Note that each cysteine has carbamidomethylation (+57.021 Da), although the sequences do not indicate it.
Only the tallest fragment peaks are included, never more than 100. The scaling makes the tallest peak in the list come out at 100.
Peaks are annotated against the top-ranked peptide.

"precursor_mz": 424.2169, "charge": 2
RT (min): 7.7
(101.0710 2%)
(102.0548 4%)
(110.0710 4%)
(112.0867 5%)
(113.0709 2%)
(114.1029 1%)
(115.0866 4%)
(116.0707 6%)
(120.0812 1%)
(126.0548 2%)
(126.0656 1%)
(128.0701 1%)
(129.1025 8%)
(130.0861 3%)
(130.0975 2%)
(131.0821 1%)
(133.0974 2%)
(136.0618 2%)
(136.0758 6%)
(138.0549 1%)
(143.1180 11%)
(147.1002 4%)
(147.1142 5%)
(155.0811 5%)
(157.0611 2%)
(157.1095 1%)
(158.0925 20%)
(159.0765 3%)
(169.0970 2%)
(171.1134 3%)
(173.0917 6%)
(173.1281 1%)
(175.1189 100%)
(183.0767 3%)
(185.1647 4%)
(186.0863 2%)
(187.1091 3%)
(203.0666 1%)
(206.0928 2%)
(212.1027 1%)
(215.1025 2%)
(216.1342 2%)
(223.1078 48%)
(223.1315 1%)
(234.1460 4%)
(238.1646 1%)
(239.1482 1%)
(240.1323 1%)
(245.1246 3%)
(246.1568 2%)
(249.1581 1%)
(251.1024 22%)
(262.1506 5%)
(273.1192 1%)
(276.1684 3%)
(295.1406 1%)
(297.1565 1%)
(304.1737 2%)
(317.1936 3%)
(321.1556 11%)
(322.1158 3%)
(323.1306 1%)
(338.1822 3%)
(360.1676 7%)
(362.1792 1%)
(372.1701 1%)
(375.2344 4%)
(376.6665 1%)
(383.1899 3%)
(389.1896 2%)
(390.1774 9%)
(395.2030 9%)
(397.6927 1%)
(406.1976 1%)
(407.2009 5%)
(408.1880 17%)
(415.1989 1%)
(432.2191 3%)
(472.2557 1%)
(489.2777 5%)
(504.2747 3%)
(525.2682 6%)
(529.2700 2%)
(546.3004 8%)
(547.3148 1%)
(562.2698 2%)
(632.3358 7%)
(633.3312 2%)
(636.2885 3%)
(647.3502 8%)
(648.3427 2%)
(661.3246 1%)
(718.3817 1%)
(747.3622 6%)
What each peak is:
y1: 175.12
y2: 262.15
y3: 375.23
y4: 489.28
y5: 546.30
y6: 647.35
y7: 718.38
y1-H2O: 157.11
y1-NH3: 158.09
y2-NH3: 245.12
y4-NH3: 472.26
y5-NH3: 529.27
b2-H2O: 183.08
a1: 102.05
a2: 173.09
internal TGN: 273.12
Imm-R-NH3: 112.09
Best hit: EATGNLSR, probability 99%
Chemical formula: C33H58N12O14
Calculated mass: 846.4195 Da
Precursor mass error: -0.4 ppm
Matched intensity: 37%
Cleavages seen: 7 of 7
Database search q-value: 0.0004
Precursor neutral mass: 846.419 Da

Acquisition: Protease used: trypsin. MS instrument: Orbitrap Exploris 240 | fragmentation: HCD.